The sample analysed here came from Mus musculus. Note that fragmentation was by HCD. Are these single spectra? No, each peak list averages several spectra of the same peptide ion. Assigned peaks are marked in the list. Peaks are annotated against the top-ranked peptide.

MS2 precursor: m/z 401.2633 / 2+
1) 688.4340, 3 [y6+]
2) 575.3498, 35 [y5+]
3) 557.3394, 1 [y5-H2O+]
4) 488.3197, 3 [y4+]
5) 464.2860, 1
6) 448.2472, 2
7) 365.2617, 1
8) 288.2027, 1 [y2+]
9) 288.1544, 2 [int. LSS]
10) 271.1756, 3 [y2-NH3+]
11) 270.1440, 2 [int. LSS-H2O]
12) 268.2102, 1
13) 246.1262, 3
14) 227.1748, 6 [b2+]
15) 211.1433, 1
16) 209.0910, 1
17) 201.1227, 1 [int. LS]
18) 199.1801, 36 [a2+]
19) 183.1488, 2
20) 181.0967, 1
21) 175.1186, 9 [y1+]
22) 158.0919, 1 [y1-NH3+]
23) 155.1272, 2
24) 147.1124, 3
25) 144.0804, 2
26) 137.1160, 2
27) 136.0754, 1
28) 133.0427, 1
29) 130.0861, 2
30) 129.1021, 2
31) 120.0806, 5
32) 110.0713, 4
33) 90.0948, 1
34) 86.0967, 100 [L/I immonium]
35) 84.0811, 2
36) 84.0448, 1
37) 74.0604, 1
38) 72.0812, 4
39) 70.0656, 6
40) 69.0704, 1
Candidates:
#1 ILSSLLR, probability 0.65
#2 IISSIIR, probability 0.25